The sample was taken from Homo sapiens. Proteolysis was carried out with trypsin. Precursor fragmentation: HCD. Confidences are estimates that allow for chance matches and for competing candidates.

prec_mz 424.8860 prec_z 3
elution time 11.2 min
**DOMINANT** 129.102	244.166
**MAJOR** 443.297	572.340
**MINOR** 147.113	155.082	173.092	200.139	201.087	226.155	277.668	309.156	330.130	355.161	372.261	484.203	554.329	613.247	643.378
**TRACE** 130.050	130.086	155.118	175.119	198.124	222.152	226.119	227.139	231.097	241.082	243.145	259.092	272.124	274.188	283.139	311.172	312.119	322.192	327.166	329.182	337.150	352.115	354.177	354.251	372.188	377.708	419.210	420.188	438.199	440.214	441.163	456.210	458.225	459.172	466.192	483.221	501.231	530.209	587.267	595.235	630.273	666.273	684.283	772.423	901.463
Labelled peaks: 129.102 is y1-H2O+, 130.086 is y1-NH3+, 147.113 is y1+, 173.092 is internal AE-CO, 200.139 is internal AK, 201.087 is internal AE, 222.152 is y4++, 226.119 is b2-NH3+, 226.155 is y2-H2O+, 227.139 is y2-NH3+, 231.097 is internal EE-CO, 241.082 is internal EE-H2O, 243.145 is b2+, 244.166 is y2+, 259.092 is internal EE, 272.124 is internal AEA, 277.668 is y5-H2O++, 311.172 is internal EAK-H2O, 312.119 is internal AEE-H2O, 322.192 is y6++, 329.182 is internal EAK, 330.130 is internal AEE, 354.177 is b3-H2O+, 354.251 is y3-H2O+, 355.161 is b3-NH3+, 372.188 is b3+, 372.261 is y3+, 377.708 is y7-H2O++, 419.210 is parent-NH3+++, 443.297 is y4+, 459.172 is internal AEEE, 483.221 is b4-H2O+, 484.203 is b4-NH3+, 501.231 is b4+, 554.329 is y5-H2O+, 572.340 is y5+, 613.247 is b5-NH3+, 630.273 is b5+, 643.378 is y6+, 684.283 is b6-NH3+, 772.423 is y7+, 901.463 is y8+
Sequences that fit:
  (+43.01)-KAEEEAEAKPK	99%
Mods: carbamylation on the N-terminus; Chemical formula: C53H89N15O21; Calculated monoisotopic mass: 1271.6357 Da; Mass error: +0.3 ppm; Explained intensity: 82%; Bond coverage: 9 of 10; Observed mass: 1271.636 Da